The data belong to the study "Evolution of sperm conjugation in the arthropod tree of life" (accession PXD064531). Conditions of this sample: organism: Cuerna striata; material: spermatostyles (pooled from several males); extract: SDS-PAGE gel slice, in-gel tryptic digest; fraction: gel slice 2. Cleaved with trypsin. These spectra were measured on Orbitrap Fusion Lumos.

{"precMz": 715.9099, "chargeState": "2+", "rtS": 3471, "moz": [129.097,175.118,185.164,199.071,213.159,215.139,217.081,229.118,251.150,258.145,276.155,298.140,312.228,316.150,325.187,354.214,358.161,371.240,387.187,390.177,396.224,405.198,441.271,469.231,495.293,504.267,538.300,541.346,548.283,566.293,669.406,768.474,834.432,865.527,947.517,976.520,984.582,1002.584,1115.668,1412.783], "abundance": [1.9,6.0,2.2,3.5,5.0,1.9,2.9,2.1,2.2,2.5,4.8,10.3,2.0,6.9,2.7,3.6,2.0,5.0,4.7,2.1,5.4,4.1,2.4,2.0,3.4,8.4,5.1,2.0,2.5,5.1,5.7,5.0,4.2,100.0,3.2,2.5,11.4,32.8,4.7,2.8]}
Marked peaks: y1 at 175.118, internal VI-CO at 185.164, b2-H2O at 199.071, internal VI at 213.159, b2 at 217.081, internal IH at 251.150, b3-H2O at 298.140, b3 at 316.150, internal PVQ at 325.187, y3-NH3 at 354.214, y3 at 371.240, internal PVQA at 396.224, internal PVQAV at 495.293, a5 at 538.300, y5 at 541.346, b5-H2O at 548.283, b5 at 566.293, y6 at 669.406, y7 at 768.474, y8 at 865.527, y9 at 1002.584, y10 at 1115.668
Hits:
* ESVIHPVQAVPVR [secure, 99%]
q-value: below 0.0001
Source protein: Uncharacterized protein (g.25503, A0A1B6G2E4)
Position in protein: 348-360